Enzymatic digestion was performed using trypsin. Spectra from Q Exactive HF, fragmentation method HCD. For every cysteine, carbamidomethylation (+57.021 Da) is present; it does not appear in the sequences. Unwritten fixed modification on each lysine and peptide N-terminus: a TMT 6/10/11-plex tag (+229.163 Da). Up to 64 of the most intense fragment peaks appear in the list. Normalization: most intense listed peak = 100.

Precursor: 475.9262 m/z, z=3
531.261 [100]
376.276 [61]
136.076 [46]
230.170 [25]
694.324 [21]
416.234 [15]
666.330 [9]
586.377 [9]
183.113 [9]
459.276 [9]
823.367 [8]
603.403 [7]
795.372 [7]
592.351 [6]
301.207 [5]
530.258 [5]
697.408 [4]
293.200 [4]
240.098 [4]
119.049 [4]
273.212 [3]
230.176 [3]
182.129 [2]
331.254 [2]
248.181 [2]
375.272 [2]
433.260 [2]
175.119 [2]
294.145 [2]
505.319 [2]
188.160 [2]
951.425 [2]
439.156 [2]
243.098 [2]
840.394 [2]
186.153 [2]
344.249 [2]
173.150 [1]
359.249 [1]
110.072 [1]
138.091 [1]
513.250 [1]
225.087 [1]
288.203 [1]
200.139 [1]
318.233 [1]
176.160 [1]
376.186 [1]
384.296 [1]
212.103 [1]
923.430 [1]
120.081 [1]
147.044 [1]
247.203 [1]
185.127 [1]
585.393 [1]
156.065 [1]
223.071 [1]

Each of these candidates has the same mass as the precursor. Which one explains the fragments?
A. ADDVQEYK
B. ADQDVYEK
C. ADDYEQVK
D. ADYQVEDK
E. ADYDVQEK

(C)

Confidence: high
What each peak is: 136.08 [Imm-Y] | 230.17 [tag ion] | 273.21 [a1] | 301.21 [b1] | 359.25 [y1-NH3] | 376.28 [y1] | 416.23 [b2] | 513.25 [b3-H2O] | 531.26 [b3] | 585.39 [y3-H2O] | 586.38 [y3-NH3] | 603.40 [y3] | 666.33 [a4] | 694.32 [b4] | 795.37 [a5] | 823.37 [b5] | 923.43 [a6] | 951.43 [b6]